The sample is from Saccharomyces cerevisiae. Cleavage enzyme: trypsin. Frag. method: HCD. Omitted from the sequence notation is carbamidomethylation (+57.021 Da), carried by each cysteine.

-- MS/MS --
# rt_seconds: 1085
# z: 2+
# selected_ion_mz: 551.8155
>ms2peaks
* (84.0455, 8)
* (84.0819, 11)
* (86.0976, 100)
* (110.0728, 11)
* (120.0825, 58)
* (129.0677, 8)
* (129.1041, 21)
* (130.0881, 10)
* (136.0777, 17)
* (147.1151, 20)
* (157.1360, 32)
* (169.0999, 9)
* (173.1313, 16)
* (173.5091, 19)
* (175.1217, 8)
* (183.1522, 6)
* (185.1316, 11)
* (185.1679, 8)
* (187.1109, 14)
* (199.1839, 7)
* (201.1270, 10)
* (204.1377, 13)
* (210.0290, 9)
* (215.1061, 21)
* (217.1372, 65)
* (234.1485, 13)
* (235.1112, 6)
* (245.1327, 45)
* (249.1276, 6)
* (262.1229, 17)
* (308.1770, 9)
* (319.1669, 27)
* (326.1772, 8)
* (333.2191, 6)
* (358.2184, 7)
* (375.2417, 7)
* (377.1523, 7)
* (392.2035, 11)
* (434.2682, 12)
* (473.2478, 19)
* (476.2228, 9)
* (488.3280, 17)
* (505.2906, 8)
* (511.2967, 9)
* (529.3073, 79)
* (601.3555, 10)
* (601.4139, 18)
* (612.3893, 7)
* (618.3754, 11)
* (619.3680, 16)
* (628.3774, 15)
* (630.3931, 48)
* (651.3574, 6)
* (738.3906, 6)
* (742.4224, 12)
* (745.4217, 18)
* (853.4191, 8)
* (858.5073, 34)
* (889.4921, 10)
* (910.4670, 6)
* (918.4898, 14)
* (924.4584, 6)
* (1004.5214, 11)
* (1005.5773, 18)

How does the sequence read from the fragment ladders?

The 2+ precursor at m/z 551.8155 corresponds to a neutral mass of 1101.616 Da.

y series from the C-terminal end, starting value H2O + H+ (19.018):
y1 147.1151: +128.0973 = K
y2 234.1485: +87.0334 = S
y3 333.2191: +99.0706 = V
y4 434.2682: +101.0491 = T
y6 630.3931: +196.1249 = a gap that fits P + V (order open)
y7 745.4217: +115.0286 = D
y8 858.5073: +113.0856 = L/I
y9 1005.5773: +147.0700 = F
From the final y ion to the full peptide (MH+): 97.05 = P

b series, read from the N-terminus, beginning at a proton (1.007):
b2 245.1327: +244.1254 = a gap that fits F + P, or L/I + M (order open)
b3 358.2184: +113.0857 = L/I
b4 473.2478: +115.0294 = D

These steps get as far as PFLD[gap 196.1249]TVSK, leaving the gaps open. Each L may be isoleucine.

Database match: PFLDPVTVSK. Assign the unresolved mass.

196.1249: PV, 196.121 by calculation
Total: 1101.607 Da calculated, 1101.616 Da from the precursor.

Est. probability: 99%
Assignments:
mz,ion
84.0819,immonium K-17
86.0976,immonium L/I
120.0825,immonium F
129.1041,y1-18
130.0881,y1-17
147.1151,y1
169.0999,internal-VS-18
173.1313,internal-VT-28
187.1109,internal-VS
201.1270,internal-VT
217.1372,a2
234.1485,y2
245.1327,b2
326.1772,internal-LDP
333.2191,y3
358.2184,b3
434.2682,y4
473.2478,b4
630.3931,y6
651.3574,b6-18
745.4217,y7
858.5073,y8
1005.5773,y9